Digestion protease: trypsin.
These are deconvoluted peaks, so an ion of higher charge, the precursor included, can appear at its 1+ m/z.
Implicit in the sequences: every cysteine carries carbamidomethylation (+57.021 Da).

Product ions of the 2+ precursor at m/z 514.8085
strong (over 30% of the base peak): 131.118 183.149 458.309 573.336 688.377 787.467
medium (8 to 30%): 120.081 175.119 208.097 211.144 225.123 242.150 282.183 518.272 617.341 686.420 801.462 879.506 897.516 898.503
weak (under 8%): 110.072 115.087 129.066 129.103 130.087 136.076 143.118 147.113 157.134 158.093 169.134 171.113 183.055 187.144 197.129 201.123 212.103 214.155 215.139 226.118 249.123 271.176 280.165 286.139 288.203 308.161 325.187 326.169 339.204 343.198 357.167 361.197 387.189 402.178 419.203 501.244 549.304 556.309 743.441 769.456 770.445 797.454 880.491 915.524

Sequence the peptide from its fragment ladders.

At charge 2+, a precursor m/z of 514.8085 gives a neutral mass of 1027.602 Da.

y ions, from the C-terminus, starting at water plus a proton (19.018):
y1 175.119: +156.101 = R
y2 288.203: +113.084 = L/I
y4 458.309: +170.106 = perhaps A + V, or G + L/I (order unknown)
y5 573.336: +115.027 = D
y6 686.420: +113.084 = L/I
y7 787.467: +101.047 = T
y8 915.524: +128.057 = Q
End of the y ladder to MH+: 113.09 = L/I

Starting from a proton (1.007), the b series reads from the N-terminus:
b2 242.150: +241.143 = perhaps L/I + Q (order unknown)
b3 343.198: +101.048 = T

So far the sequence reads LQTLD<170.106>LR, with masses in place of the unread parts. Leu and Ile weigh the same, so both are written L.

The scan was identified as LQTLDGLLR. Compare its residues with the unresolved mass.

The gap of 170.106 is GL, calculated 170.106.
Calculated mass 1027.603 Da; observed 1027.602 Da.

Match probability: 99%
Interpreted peaks: 143.118 (internal GL-CO) | 158.093 (y1-NH3) | 171.113 (internal GL) | 175.119 (y1) | 187.144 (internal TL-CO) | 197.129 (internal TL-H2O) | 214.155 (a2) | 215.139 (internal TL) | 225.123 (b2-NH3) | 242.150 (b2) | 271.176 (y2-NH3) | 286.139 (internal LDG) | 288.203 (y2) | 325.187 (b3-H2O) | 326.169 (b3-NH3) | 343.198 (b3) | 387.189 (internal TLDG) | 458.309 (y4) | 556.309 (y5-NH3) | 573.336 (y5) | 686.420 (y6) | 769.456 (y7-H2O) | 770.445 (y7-NH3) | 787.467 (y7) | 897.516 (y8-H2O) | 898.503 (y8-NH3) | 915.524 (y8)